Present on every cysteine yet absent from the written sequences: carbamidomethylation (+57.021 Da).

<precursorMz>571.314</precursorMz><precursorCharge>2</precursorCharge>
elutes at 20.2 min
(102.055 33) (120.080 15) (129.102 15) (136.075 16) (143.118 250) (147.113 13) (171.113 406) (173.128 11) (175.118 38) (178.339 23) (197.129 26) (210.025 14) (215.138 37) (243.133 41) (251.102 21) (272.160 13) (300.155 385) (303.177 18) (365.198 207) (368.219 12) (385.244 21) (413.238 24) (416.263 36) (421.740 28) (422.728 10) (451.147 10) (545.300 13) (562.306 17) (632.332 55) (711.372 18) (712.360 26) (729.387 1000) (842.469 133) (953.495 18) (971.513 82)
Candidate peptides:
1) GLELPSEIQR | 0.99
Chemical formula: C49H84N14O17
Calculated monoisotopic mass: 1140.6139 Da
Backbone bonds with an ion: 8 of 9
Species: Homo sapiens
Explained peaks: imm(E) at 102.055, a(2)+ at 143.118, b(2)+ at 171.113, y(1)+ at 175.118, int. LE-CO at 215.138, int. LE at 243.133, a(3)+ at 272.160, b(3)+ at 300.155, y(2)+ at 303.177, y(6)++ at 365.198, a(4)+ at 385.244, b(4)+ at 413.238, y(3)+ at 416.263, y(7)++ at 421.740, y(4)+ at 545.300, parent-H2O++ at 562.306, y(5)+ at 632.332, y(6)-H2O+ at 711.372, y(6)-NH3+ at 712.360, y(6)+ at 729.387, y(7)+ at 842.469, y(8)-H2O+ at 953.495, y(8)+ at 971.513

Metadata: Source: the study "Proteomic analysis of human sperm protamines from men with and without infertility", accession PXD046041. Source species: Homo sapiens. Sample conditions: material: sperm; extract: acid-extracted protamines, gel bands of protamine 1 and 2. enzyme=trypsin. The instrument in this experiment was Orbitrap Fusion Lumos.